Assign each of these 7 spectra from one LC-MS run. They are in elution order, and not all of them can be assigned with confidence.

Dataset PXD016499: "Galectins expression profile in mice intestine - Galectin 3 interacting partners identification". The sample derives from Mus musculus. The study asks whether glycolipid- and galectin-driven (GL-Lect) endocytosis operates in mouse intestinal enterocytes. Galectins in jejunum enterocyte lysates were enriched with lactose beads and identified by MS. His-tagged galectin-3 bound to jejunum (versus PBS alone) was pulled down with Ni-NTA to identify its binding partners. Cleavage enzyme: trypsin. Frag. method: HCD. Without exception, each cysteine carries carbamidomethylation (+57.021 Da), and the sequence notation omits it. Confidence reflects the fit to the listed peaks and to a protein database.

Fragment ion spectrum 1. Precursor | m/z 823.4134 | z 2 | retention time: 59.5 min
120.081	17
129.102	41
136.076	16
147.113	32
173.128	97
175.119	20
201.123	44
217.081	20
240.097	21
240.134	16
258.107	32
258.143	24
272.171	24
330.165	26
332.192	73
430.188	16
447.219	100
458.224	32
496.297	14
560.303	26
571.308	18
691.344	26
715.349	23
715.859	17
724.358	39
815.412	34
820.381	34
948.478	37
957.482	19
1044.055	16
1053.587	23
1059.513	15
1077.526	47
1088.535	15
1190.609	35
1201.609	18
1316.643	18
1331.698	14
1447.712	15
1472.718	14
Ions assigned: 175.12 [y(1)], 496.30 [y(4)], 217.08 [b(2)], 430.19 [b(4)], 136.08 [imm. Y]
Peptide: TDVNYTQ(deam)LVDLHAR (30%); TDVN(deam)YTQLVDLHAR (20%)
Same sequence; the site is what is uncertain.

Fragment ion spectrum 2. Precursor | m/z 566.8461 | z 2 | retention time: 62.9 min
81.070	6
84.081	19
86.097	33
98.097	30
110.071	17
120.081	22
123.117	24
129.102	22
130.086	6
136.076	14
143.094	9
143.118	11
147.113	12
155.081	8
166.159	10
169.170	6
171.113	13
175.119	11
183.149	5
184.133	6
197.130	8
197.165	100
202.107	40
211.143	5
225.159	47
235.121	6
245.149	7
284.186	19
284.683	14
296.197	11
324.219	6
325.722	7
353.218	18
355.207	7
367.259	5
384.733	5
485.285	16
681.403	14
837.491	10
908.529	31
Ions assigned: 147.11 [y(1)], 355.21 [y(3)], 681.40 [y(7)], 837.49 [y(9)], 908.53 [y(10)], 225.16 [b(2)], 296.20 [b(3)], 353.22 [b(4)], 129.10 [y(1)-H2O], 130.09 [y(1)-NH3], 98.10 [a(1)], 197.17 [a(2)], 143.12 [VA-CO internal], 171.11 [VA internal], 84.08 [imm. K-NH3], 86.10 [imm. L/I], 110.07 [imm. H]
Peptide: (+26)-VVAGVAAALAHK (80%)

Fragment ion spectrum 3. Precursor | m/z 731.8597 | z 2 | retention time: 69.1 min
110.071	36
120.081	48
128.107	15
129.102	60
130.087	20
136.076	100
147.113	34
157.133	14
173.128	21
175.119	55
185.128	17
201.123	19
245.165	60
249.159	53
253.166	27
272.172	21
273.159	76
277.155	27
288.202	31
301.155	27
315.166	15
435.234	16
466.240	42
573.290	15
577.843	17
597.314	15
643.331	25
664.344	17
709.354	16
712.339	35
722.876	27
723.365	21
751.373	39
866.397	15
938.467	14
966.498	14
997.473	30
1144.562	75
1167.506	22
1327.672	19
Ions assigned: 175.12 [y(1)], 466.24 [y(3)], 751.37 [y(6)], 866.40 [y(7)], 1167.51 [y(9)], 597.31 [b(4)], 712.34 [b(5)], 997.47 [b(8)], 136.08 [imm. Y]
Peptide: (+26)-IRWDDGLDQYR (80%)

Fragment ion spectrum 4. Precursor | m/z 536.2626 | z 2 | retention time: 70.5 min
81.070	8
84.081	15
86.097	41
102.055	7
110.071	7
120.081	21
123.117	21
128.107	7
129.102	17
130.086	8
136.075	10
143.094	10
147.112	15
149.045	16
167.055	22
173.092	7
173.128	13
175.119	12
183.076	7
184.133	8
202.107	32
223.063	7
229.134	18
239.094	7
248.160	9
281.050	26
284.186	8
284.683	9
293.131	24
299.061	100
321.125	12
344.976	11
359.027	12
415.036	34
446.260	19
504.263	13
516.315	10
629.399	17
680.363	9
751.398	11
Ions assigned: 147.11 [y(1)], 248.16 [y(2)], 446.26 [y(4)], 680.36 [y(6)], 751.40 [y(7)], 321.13 [b(2)], 129.10 [y(1)-H2O], 130.09 [y(1)-NH3], 293.13 [a(2)], 84.08 [imm. K-NH3], 120.08 [imm. F]
Peptide: (ac)-MFASFPTTK (85%)
Monoisotopic mass: 1070.5107 Da; Share of listed intensity explained: 24%; Bond coverage: 5 of 8; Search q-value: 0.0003

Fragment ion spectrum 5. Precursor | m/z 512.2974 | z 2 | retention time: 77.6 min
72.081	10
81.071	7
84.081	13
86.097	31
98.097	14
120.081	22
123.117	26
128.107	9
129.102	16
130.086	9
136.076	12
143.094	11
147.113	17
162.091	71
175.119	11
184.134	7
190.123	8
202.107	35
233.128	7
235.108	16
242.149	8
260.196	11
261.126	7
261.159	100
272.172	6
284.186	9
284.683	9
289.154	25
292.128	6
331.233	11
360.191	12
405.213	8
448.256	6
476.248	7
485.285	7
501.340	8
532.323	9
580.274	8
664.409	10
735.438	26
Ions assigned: 147.11 [y(1)], 260.20 [y(2)], 331.23 [y(3)], 501.34 [y(5)], 735.44 [y(7)], 289.15 [b(2)], 360.19 [b(3)], 580.27 [b(5)], 129.10 [y(1)-H2O], 130.09 [y(1)-NH3], 98.10 [a(1)], 261.16 [a(2)], 235.11 [YA internal], 242.15 [GLA internal], 292.13 [AYG internal], 405.21 [AYGL internal], 72.08 [imm. V], 84.08 [imm. K-NH3], 86.10 [imm. L/I], 136.08 [imm. Y]
Peptide: (+26)-VYAYGLALK (85%)
Monoisotopic mass: 1022.5801 Da; Share of listed intensity explained: 56%; Bond coverage: 7 of 8; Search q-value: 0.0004; From protein: ADP-sugar pyrophosphatase (Nudt5, Q9JKX6); Residues: 196-204

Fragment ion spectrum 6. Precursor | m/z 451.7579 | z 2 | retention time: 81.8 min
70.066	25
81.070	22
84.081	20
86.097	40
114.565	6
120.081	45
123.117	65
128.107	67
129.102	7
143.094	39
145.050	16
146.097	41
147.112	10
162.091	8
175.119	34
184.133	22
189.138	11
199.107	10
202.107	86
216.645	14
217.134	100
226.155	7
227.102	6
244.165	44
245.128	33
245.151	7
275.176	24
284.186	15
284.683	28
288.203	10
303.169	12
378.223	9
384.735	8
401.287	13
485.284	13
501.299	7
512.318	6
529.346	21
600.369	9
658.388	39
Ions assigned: 175.12 [y(1)], 288.20 [y(2)], 401.29 [y(3)], 529.35 [y(4)], 658.39 [y(5)], 245.13 [b(2)], 512.32 [y(4)-NH3], 146.10 [a(1)], 217.13 [a(2)], 86.10 [imm. L/I], 120.08 [imm. F]
Peptide: (+26)-FAEQLIR (80%)

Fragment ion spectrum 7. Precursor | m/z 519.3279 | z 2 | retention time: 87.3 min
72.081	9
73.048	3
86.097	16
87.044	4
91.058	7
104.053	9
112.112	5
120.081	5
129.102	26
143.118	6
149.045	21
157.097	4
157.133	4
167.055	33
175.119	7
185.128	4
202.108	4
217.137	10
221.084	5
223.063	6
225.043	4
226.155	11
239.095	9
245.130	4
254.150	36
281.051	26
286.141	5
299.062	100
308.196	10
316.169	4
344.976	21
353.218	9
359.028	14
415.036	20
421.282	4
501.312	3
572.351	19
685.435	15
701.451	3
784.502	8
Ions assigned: 175.12 [y(1)], 501.31 [y(4)], 572.35 [y(5)], 685.44 [y(6)], 784.50 [y(7)], 254.15 [b(2)], 353.22 [b(3)], 112.11 [a(1)], 226.16 [a(2)], 72.08 [imm. V], 86.10 [imm. L/I]
Peptide: (+26)-LNVLANVIR (85%)
Monoisotopic mass: 1036.6393 Da; Share of listed intensity explained: 27%; Bond coverage: 5 of 8; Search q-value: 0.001